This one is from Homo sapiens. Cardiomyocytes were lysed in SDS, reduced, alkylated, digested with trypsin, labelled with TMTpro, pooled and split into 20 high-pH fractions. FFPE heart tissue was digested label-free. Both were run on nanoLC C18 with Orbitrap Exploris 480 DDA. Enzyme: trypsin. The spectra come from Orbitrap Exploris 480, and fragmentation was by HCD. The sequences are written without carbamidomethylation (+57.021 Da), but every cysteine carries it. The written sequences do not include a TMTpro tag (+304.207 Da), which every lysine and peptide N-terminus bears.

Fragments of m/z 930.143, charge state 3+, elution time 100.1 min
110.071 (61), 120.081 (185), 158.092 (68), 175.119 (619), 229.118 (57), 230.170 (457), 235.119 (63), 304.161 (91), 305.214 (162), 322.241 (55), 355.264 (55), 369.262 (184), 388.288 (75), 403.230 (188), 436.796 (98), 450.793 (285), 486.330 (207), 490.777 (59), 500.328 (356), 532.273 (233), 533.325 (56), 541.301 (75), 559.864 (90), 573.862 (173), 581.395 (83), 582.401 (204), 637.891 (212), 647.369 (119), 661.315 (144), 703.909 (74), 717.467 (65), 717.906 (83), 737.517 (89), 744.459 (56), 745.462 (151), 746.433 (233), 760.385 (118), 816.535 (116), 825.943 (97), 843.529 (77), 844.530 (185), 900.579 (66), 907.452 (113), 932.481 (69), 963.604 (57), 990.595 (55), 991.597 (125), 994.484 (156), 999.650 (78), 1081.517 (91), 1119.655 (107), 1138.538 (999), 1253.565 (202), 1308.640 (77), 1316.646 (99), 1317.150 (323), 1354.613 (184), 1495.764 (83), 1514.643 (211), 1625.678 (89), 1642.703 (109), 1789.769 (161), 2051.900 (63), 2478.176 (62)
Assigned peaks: 175.119 -> y1 | 304.161 -> y2 | 403.230 -> y3 | 532.273 -> y4 | 661.315 -> y5 | 760.385 -> y6 | 907.452 -> y7 | 994.484 -> y8 | 1081.517 -> y9 | 1138.538 -> y10 | 1253.565 -> y11 | 1354.613 -> y12 | 1514.643 -> y13 | 1642.703 -> y14 | 1789.769 -> y15 | 2051.900 -> y17 | 737.517 -> b1 | 369.262 -> b1²⁺ | 900.579 -> b2 | 450.793 -> b2²⁺ | 999.650 -> b3 | 500.328 -> b3²⁺ | 573.862 -> b4²⁺ | 637.891 -> b5²⁺ | 717.906 -> b6²⁺ | 825.943 -> b8²⁺ | 158.092 -> y1-NH3 | 1625.678 -> y14-NH3 | 932.481 -> b11-H2O²⁺ | 229.118 -> internal VE | 120.081 -> imm(F) | 305.214 -> intact tag
Interpretation: KYVFQCTDGSSFVEEVER - high
Chemical formula: C111[13C]14H192N26[15N]4O39S
Monoisotopic mass: 2787.4035 Da
Bonds covered: 17 of 17
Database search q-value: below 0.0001
Source protein: Slit homolog 3 protein (SLIT3, O75094)
Protein's organism: Homo sapiens
Residues the ladder does not order: none